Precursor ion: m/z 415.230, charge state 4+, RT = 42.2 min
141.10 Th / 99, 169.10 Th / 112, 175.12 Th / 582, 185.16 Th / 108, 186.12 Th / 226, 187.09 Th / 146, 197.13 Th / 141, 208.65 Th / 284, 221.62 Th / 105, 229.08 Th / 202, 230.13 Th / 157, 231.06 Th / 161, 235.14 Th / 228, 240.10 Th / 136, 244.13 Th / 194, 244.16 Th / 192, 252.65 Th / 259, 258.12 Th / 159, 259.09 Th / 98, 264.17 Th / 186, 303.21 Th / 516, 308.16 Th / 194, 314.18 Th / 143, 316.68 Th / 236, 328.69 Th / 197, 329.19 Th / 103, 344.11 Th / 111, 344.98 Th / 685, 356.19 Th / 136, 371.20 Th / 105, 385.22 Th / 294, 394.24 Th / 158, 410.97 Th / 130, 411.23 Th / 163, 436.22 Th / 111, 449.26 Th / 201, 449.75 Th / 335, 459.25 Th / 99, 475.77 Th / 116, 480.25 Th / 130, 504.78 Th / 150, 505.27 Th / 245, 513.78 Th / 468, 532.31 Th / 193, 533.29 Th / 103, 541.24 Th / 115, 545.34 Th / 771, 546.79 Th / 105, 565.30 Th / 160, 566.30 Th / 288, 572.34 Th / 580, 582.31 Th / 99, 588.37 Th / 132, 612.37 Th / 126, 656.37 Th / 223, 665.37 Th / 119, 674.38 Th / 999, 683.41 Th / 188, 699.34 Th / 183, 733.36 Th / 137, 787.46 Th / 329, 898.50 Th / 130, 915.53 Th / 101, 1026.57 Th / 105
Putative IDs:
#1 GKQAFT[Dehydrated]QQIEELKR 85%
Intensity explained: 51%
Backbone bonds with an ion: 11 of 13
Observed mass: 1656.891 Da
Explained peaks:
  175.12 y1
  303.21 y2
  208.65 y3²⁺
  545.34 y4
  674.38 y5
  787.46 y6
  394.24 y6²⁺
  915.53 y7
  186.12 b2
  314.18 b3
  385.22 b4
  308.16 b6²⁺
  436.22 b8²⁺
  264.17 y4-H2O²⁺
  656.37 y5-H2O
  328.69 y5-H2O²⁺
  329.19 y5-NH3²⁺
  898.50 y7-NH3
  449.26 y7-H2O²⁺
  449.75 y7-NH3²⁺
  1026.57 y8-NH3
  513.78 y8-NH3²⁺
  169.10 b2-NH3
  410.97 p-NH3⁴⁺
  259.09 EE internal
  411.23 p-NH3⁴⁺ M+1

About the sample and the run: Species of origin: Mus musculus. The study asks whether the muscle-specific E3 ubiquitin ligase MuRF1 is required for muscle wasting caused by pancreatic cancer. Wild-type and MuRF1 knockout mice received orthotopic KPC pancreatic tumor cells or saline (sham), and tibialis anterior muscles were collected over tumor progression. This dataset covers the ubiquitinome, measured on pooled muscle samples per group. Sample conditions: material: tibialis anterior muscle (pooled); extract: diGly (K-ε-GG) ubiquitin remnant peptide enrichment. Digestion protease: trypsin. MS instrument: Orbitrap Fusion Lumos | fragmentation: HCD.